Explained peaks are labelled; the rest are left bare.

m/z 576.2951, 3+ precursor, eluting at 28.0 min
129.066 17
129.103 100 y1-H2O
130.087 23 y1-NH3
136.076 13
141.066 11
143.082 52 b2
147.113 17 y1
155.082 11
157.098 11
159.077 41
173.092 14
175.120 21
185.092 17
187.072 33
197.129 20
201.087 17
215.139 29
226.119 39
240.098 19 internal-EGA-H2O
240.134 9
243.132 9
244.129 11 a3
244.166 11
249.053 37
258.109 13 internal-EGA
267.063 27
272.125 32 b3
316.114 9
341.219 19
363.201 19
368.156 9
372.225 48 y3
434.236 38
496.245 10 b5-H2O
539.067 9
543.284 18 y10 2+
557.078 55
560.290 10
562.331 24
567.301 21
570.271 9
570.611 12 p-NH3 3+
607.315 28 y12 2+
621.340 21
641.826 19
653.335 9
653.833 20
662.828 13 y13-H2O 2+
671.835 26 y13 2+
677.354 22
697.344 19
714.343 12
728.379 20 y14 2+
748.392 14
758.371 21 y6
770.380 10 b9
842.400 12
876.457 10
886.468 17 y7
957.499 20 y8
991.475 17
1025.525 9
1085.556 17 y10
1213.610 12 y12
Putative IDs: {"AAEIEGAGAAKEQEPQK": "99%"}
Modified residues: none
Theoretical neutral mass: 1725.8533 Da
Matched intensity: 40%
Cleavages seen: 10 of 16
From protein: Eukaryotic translation initiation factor 5B (EIF5B, O60841)
Location: 23-39
Order taken from the database: G6-A7, G8-A9, E12-E14, P15-Q16

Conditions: In terms of species, the sample is from Homo sapiens. Recorded for this sample: material: colon mucosa biopsy (sigmoid); clinical group: ulcerative colitis (non-inflamed tissue); method: nanoLC C18, Q Exactive Plus, positive DDA, label-free. Precursor fragmentation: HCD.